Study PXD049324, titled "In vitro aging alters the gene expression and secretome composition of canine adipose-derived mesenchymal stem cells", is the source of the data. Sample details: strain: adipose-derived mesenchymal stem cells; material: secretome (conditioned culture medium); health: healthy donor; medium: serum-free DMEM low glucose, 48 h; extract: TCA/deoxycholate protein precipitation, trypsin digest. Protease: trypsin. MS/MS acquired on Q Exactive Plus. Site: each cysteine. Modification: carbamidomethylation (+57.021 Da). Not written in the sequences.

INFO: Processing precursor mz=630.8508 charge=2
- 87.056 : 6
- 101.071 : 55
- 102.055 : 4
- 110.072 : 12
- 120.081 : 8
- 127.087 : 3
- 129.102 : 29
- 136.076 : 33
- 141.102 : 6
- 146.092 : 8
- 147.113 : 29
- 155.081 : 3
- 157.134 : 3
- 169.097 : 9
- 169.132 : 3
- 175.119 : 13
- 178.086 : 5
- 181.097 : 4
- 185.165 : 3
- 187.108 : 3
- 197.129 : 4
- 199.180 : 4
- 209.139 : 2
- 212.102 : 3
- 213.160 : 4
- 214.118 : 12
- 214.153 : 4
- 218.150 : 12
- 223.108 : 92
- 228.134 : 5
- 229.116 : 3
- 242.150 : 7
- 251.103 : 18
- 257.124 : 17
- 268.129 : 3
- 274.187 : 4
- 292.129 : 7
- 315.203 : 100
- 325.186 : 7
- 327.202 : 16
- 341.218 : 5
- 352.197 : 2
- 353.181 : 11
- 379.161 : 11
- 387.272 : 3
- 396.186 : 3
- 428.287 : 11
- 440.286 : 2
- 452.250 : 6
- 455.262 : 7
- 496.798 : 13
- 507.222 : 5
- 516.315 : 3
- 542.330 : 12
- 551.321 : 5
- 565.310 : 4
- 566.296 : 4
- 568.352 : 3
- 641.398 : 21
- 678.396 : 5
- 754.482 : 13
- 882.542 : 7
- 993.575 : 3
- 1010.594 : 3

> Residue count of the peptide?
11 residues long.

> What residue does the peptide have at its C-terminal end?
Lysine (K)

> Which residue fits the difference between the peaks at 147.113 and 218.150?
Subtraction gives 71.037, which matches the residue mass of alanine (A) (71.037).

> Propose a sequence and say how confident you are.
SYQQIVNIPAK
ID confidence: 99%
Next best: nothing close

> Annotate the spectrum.
87.056 immonium N; 101.071 immonium Q; 129.102 y1-H2O; 136.076 immonium Y; 141.102 int PA-CO; 147.113 y1; 169.097 int PA; 185.165 int IV-CO; 213.160 int IV; 214.118 int VN; 214.153 int QI-CO; 218.150 y2; 223.108 a2; 228.134 int NI; 242.150 int QI; 251.103 b2; 257.124 int QQ; 292.129 int YQ; 315.203 y3; 325.186 int NIP; 327.202 int IVN; 341.218 int QIV; 379.161 b3; 428.287 y4; 440.286 int IVNI; 455.262 int QIVN; 507.222 b4; 542.330 y5; 641.398 y6; 754.482 y7; 882.542 y8; 993.575 y9-NH3; 1010.594 y9

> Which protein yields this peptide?
Complement C3 (C3, A0A8C0NYP3), residues 931 to 941.

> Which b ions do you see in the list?
b2, b3 and b4.

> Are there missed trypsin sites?
No missed cleavages.

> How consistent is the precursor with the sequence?
The error is -0.3 ppm relative to the theoretical m/z of 630.8510.